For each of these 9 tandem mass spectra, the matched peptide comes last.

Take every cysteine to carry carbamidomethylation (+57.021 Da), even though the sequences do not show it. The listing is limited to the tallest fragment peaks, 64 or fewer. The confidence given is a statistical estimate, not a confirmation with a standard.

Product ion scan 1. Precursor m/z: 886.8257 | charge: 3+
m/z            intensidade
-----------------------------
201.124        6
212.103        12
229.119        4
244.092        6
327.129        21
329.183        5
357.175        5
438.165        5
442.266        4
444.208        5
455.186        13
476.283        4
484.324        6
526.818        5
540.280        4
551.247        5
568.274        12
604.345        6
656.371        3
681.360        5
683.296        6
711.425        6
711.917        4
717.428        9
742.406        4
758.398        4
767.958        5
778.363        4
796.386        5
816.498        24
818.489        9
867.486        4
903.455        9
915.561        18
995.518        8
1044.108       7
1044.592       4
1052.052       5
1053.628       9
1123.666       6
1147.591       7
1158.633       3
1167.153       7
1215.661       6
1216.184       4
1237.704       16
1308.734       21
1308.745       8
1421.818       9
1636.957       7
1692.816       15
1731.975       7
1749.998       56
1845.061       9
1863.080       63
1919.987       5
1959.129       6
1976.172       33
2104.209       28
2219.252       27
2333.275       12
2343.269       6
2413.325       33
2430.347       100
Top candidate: LDPNDQLINTLLANAHVVLQLSTR, probability 0.99
What each peak is:
* 476.283 = y4
* 604.345 = y5
* 717.428 = y6
* 816.498 = y7
* 915.561 = y8
* 526.818 = y9++
* 1123.666 = y10
* 1237.704 = y11
* 1308.734 = y12
* 1421.818 = y13
* 711.425 = y13++
* 767.958 = y14++
* 818.489 = y15++
* 1749.998 = y16
* 1863.080 = y17
* 1976.172 = y18
* 2104.209 = y19
* 2219.252 = y20
* 2333.275 = y21
* 1167.153 = y21++
* 2430.347 = y22
* 1215.661 = y22++
* 229.119 = b2
* 683.296 = b6
* 796.386 = b7
* 1731.975 = y16-H2O
* 1845.061 = y17-H2O
* 1959.129 = y18-NH3
* 1044.108 = y19-NH3++
* 1158.633 = y21-NH3++
* 2413.325 = y22-NH3
* 778.363 = b7-H2O
* 201.124 = a2
* 212.103 = internal-PN
* 244.092 = internal-DQ
* 327.129 = internal-DPN
* 329.183 = internal-INT
* 357.175 = internal-DQL
* 442.266 = internal-LINT
* 455.186 = internal-PNDQ
* 568.274 = internal-PNDQL
* 681.360 = internal-PNDQLI

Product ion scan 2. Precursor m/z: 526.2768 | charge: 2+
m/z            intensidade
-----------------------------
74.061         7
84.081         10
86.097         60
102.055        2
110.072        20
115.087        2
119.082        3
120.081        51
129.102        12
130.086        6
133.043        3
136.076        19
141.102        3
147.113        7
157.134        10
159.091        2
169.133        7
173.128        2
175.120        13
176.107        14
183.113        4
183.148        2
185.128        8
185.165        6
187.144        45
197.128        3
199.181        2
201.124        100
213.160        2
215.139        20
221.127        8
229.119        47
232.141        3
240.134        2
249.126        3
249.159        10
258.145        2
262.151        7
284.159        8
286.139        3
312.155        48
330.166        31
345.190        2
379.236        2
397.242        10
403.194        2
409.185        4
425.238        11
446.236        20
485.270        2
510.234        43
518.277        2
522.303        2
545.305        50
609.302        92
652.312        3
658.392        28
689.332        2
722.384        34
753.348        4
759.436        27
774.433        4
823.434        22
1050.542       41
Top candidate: DLTIVTM[Oxidation]SR, probability 0.99
What each peak is:
* 175.120 = y1
* 262.151 = y2
* 409.185 = y3
* 510.234 = y4
* 609.302 = y5
* 722.384 = y6
* 823.434 = y7
* 229.119 = b2
* 330.166 = b3
* 345.190 = y3-CH4SO
* 446.236 = y4-CH4SO
* 545.305 = y5-CH4SO
* 658.392 = y6-CH4SO
* 759.436 = y7-CH4SO
* 312.155 = b3-H2O
* 425.238 = b4-H2O
* 201.124 = a2
* 185.165 = internal-IV-CO
* 187.144 = internal-LT-CO
* 197.128 = internal-LT-H2O
* 213.160 = internal-IV
* 215.139 = internal-LT
* 74.061 = imm. T
* 86.097 = imm. L/I

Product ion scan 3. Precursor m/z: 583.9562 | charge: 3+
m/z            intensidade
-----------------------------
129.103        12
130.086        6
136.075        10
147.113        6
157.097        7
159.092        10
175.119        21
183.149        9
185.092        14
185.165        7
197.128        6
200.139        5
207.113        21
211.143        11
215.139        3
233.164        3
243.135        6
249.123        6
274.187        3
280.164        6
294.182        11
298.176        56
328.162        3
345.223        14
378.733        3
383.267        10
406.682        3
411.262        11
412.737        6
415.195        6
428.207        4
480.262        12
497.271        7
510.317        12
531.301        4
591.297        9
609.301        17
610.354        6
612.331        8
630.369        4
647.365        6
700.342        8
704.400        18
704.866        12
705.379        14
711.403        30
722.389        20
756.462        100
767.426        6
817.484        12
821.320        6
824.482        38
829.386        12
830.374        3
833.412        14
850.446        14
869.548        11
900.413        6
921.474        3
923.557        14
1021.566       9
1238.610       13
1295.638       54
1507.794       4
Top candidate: LSHTFNEAQIEWFK, probability 0.99
What each peak is:
* 147.113 = y1
* 294.182 = y2
* 480.262 = y3
* 609.301 = y4
* 722.389 = y5
* 850.446 = y6
* 921.474 = y7
* 700.342 = b6
* 829.386 = b7
* 415.195 = b7++
* 900.413 = b8
* 129.103 = y1-H2O
* 130.086 = y1-NH3
* 591.297 = y4-H2O
* 833.412 = y6-NH3
* 406.682 = b7-NH3++
* 159.092 = imm. W

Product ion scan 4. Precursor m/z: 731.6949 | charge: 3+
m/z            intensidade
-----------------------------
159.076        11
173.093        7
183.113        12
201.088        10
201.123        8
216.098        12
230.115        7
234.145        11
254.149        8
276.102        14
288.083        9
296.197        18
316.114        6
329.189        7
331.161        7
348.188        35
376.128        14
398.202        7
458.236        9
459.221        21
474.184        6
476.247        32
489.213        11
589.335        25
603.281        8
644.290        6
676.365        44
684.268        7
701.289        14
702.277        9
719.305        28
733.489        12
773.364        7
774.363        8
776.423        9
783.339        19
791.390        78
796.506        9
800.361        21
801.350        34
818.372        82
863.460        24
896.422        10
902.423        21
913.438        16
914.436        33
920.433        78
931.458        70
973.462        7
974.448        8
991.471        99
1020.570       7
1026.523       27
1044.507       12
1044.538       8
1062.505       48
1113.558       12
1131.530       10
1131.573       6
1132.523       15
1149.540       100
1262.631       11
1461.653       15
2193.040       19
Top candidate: TNCLTEVLISAAEDSLQNSK, probability 0.99
What each peak is:
* 234.145 = y2
* 348.188 = y3
* 476.247 = y4
* 589.335 = y5
* 676.365 = y6
* 791.390 = y7
* 920.433 = y8
* 991.471 = y9
* 1062.505 = y10
* 1149.540 = y11
* 1262.631 = y12
* 216.098 = b2
* 376.128 = b3
* 489.213 = b4
* 719.305 = b6
* 818.372 = b7
* 931.458 = b8
* 1044.538 = b9
* 1131.573 = b10
* 331.161 = y3-NH3
* 458.236 = y4-H2O
* 459.221 = y4-NH3
* 230.115 = y4-NH3++
* 774.363 = y7-NH3
* 902.423 = y8-H2O
* 973.462 = y9-H2O
* 974.448 = y9-NH3
* 1044.507 = y10-H2O
* 1131.530 = y11-H2O
* 1132.523 = y11-NH3
* 701.289 = b6-H2O
* 702.277 = b6-NH3
* 800.361 = b7-H2O
* 801.350 = b7-NH3
* 913.438 = b8-H2O
* 914.436 = b8-NH3
* 1026.523 = b9-H2O
* 1113.558 = b10-H2O
* 159.076 = internal-SA
* 173.093 = internal-AE-CO
* 183.113 = internal-IS-H2O
* 201.088 = internal-AE
* 201.123 = internal-IS
* 316.114 = internal-AED

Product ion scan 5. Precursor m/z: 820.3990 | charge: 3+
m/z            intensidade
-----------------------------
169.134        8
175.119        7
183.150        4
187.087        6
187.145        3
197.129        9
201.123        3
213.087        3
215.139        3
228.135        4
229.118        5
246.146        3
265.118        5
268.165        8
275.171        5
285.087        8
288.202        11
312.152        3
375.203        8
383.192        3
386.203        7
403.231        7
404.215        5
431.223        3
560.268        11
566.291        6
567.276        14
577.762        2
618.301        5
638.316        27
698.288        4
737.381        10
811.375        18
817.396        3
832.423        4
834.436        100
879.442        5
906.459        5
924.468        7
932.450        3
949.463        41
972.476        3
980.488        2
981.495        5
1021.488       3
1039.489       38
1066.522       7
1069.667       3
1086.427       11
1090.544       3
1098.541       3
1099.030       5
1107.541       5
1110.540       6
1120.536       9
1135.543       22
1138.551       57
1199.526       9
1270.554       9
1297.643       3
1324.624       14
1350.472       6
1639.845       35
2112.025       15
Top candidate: GTWTDHLLDVWWDPVAYEQK, probability 0.90
What each peak is:
* 275.171 = y2
* 404.215 = y3
* 567.276 = y4
* 638.316 = y5
* 737.381 = y6
* 834.436 = y7
* 949.463 = y8
* 1135.543 = y9
* 698.288 = b6
* 811.375 = b7
* 924.468 = b8
* 1039.489 = b9
* 1138.551 = b10
* 1324.624 = b11
* 386.203 = y3-H2O
* 906.459 = b8-H2O
* 1120.536 = b10-H2O
* 169.134 = internal-PV-CO
* 197.129 = internal-PV
* 201.123 = internal-LD-CO
* 213.087 = internal-DP
* 229.118 = internal-LD
* 268.165 = internal-PVA
* 383.192 = internal-DPVA
* 560.268 = internal-PVAYE

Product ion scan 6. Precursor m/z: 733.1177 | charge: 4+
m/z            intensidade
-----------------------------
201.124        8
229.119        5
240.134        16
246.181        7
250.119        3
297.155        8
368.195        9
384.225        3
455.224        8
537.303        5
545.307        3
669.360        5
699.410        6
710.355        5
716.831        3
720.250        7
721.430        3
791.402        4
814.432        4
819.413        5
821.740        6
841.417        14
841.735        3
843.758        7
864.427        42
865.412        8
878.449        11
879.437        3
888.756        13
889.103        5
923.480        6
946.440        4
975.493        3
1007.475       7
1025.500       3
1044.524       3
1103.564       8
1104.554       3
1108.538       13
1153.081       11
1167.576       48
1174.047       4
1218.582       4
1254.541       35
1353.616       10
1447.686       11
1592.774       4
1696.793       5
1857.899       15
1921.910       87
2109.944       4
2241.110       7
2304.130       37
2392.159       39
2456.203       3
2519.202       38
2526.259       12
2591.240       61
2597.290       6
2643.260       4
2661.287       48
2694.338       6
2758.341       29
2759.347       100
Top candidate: VAPAAGASPSAKPQYTQHPM[Oxidation]SDAIGSFVK, probability 0.99
What each peak is:
* 246.181 = y2
* 537.303 = y5
* 721.430 = y7
* 923.480 = y9
* 1167.576 = y11
* 1696.793 = y15
* 1921.910 = y17
* 1025.500 = y18++
* 1104.554 = y20++
* 1153.081 = y21++
* 2392.159 = y22
* 821.740 = y23+++
* 2591.240 = y25
* 864.427 = y25+++
* 2759.347 = y27
* 819.413 = y8-NH3
* 791.402 = b10-H2O
* 2519.202 = b26-H2O
* 240.134 = internal-APA
* 297.155 = internal-PAAG
* 368.195 = internal-PAAGA
* 384.225 = internal-PSAK
* 455.224 = internal-PAAGAS

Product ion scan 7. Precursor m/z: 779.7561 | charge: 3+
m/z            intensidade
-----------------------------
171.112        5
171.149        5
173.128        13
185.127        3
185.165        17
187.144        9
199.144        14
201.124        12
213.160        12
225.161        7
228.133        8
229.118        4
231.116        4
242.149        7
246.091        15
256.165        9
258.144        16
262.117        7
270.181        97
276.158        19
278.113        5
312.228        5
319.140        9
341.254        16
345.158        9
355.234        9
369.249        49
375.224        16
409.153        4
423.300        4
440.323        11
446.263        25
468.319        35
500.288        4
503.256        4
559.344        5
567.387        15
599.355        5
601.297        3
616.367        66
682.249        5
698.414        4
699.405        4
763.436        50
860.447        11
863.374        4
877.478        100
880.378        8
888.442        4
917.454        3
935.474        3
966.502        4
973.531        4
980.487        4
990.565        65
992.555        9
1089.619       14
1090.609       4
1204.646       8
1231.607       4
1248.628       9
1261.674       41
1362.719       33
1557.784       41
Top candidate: GVLVVVMNYTGDVLNFGLAVEK, probability 0.99
What each peak is:
* 276.158 = y2
* 375.224 = y3
* 446.263 = y4
* 559.344 = y5
* 616.367 = y6
* 763.436 = y7
* 877.478 = y8
* 990.565 = y9
* 1089.619 = y10
* 1204.646 = y11
* 1261.674 = y12
* 1362.719 = y13
* 935.474 = y17++
* 270.181 = b3
* 369.249 = b4
* 468.319 = b5
* 567.387 = b6
* 1248.628 = b12
* 258.144 = y2-H2O
* 860.447 = y8-NH3
* 973.531 = y9-NH3
* 1231.607 = b12-NH3
* 1557.784 = b15-NH3
* 341.254 = a4
* 440.323 = a5
* 171.112 = internal-GL
* 171.149 = internal-VV-CO
* 185.127 = internal-LA
* 185.165 = internal-VL-CO
* 199.144 = internal-VV
* 201.124 = internal-VE-CO
* 213.160 = internal-VL
* 228.133 = internal-LN
* 229.118 = internal-VE
* 231.116 = internal-VM
* 242.149 = internal-GLA
* 246.091 = internal-MN
* 262.117 = internal-NF
* 278.113 = internal-NY
* 312.228 = internal-VLV
* 319.140 = internal-NFG
* 345.158 = internal-VMN
* 409.153 = internal-MNY

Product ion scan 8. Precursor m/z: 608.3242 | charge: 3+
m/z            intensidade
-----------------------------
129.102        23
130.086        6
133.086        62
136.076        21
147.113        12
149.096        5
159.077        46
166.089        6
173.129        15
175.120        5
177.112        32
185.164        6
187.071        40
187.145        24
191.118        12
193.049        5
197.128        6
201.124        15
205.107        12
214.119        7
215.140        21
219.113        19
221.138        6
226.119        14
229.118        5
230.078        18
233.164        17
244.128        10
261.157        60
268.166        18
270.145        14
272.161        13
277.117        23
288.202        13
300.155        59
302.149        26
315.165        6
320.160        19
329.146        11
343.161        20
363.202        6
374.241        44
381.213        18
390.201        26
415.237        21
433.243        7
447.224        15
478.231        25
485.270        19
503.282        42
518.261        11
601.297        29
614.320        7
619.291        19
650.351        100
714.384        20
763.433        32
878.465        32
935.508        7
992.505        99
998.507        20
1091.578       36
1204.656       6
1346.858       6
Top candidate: DAIFATLVNDLFELNK, probability 0.99
What each peak is:
* 147.113 = y1
* 261.157 = y2
* 374.241 = y3
* 503.282 = y4
* 650.351 = y5
* 763.433 = y6
* 878.465 = y7
* 992.505 = y8
* 1091.578 = y9
* 1204.656 = y10
* 187.071 = b2
* 300.155 = b3
* 447.224 = b4
* 518.261 = b5
* 129.102 = y1-H2O
* 130.086 = y1-NH3
* 244.128 = y2-NH3
* 485.270 = y4-H2O
* 601.297 = b6-H2O
* 714.384 = b7-H2O
* 159.077 = a2
* 272.161 = a3
* 187.145 = internal-TL-CO
* 191.118 = internal-FA-CO
* 197.128 = internal-TL-H2O
* 201.124 = internal-DL-CO
* 214.119 = internal-VN
* 215.140 = internal-TL
* 219.113 = internal-FA
* 229.118 = internal-DL
* 230.078 = internal-ND
* 277.117 = internal-FE
* 302.149 = internal-FAT-H2O
* 320.160 = internal-FAT
* 329.146 = internal-VND
* 343.161 = internal-NDL
* 390.201 = internal-LFE
* 433.243 = internal-IFAT

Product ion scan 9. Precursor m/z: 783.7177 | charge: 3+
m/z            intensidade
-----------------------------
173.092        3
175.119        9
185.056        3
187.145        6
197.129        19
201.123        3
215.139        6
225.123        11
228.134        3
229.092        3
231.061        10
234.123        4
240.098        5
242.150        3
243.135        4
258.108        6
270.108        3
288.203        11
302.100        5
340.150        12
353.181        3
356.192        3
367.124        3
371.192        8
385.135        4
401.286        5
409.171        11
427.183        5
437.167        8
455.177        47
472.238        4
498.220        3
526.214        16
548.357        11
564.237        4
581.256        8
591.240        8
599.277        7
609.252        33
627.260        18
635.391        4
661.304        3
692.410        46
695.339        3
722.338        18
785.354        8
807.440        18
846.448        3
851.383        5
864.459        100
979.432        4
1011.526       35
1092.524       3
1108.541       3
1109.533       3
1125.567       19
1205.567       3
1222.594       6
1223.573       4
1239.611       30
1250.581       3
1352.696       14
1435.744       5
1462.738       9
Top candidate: [Gln->pyro-Glu]-QIDDATLEQLNNFGDGSFILR, probability 0.99
What each peak is:
* 175.119 = y1
* 288.203 = y2
* 401.286 = y3
* 548.357 = y4
* 635.391 = y5
* 692.410 = y6
* 807.440 = y7
* 864.459 = y8
* 1011.526 = y9
* 1125.567 = y10
* 1239.611 = y11
* 1352.696 = y12
* 225.123 = b2
* 340.150 = b3
* 455.177 = b4
* 526.214 = b5
* 627.260 = b6
* 846.448 = y8-H2O
* 1108.541 = y10-NH3
* 1222.594 = y11-NH3
* 1462.738 = y13-H2O
* 437.167 = b4-H2O
* 609.252 = b6-H2O
* 722.338 = b7-H2O
* 851.383 = b8-H2O
* 979.432 = b9-H2O
* 1092.524 = b10-H2O
* 197.129 = a2
* 427.183 = a4
* 498.220 = a5
* 173.092 = internal-AT
* 187.145 = internal-TL-CO
* 215.139 = internal-TL
* 228.134 = internal-LN
* 229.092 = internal-NN
* 231.061 = internal-DD
* 240.098 = internal-EQ-H2O
* 242.150 = internal-QL
* 243.135 = internal-LE
* 258.108 = internal-EQ
* 302.100 = internal-DDA
* 353.181 = internal-LEQ-H2O
* 356.192 = internal-QLN
* 371.192 = internal-LEQ
* 472.238 = internal-TLEQ

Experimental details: Sample: Sordaria macrospora. The proteins were cleaved with trypsin. Instrument for these spectra: Q Exactive HF. Multiply charged fragments may be listed at their singly charged m/z, since the data were charge-deconvoluted.